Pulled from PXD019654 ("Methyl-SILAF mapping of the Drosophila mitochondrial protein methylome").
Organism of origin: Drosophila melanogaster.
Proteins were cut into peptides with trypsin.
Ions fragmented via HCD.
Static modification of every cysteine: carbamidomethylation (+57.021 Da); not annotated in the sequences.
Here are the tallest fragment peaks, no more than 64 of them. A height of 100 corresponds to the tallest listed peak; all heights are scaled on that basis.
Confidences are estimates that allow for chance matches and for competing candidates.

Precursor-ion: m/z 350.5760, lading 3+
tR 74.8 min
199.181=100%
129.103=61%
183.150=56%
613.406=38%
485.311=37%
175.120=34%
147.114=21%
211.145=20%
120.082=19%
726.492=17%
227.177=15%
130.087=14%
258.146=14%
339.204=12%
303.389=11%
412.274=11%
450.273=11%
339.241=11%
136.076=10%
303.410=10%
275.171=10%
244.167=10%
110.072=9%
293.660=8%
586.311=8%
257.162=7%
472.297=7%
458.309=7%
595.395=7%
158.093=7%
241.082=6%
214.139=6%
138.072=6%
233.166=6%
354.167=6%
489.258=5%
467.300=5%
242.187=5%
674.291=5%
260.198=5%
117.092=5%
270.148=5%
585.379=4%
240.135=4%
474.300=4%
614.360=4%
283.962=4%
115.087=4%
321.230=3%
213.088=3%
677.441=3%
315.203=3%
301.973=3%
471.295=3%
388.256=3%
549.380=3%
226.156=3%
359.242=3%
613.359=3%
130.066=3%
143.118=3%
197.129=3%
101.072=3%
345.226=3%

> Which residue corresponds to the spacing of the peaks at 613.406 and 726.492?
A gap of 113.086 fits leucine or isoleucine (L/I), residue mass 113.084.

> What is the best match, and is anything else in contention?
LIPIKPIQK
Assignment confidence: 99%

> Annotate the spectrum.
imm. Q = 101.072, y1-H2O+ = 129.103, y1-NH3+ = 130.087, y1+ = 147.114, a2+ = 199.181, b2+ = 227.177, y2-H2O+ = 257.162, y2-NH3+ = 258.146, y2+ = 275.171, internal PIQ = 339.204, internal PIK = 339.241, y3+ = 388.256, y7++ = 412.274, y4-H2O+ = 467.300, y4+ = 485.311, internal PIKPI = 549.380, y5+ = 613.406, internal PIKPIQ = 677.441, y6+ = 726.492

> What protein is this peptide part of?
BcDNA.GH08312 (Sap-r, Q9Y125), residues 105 to 113.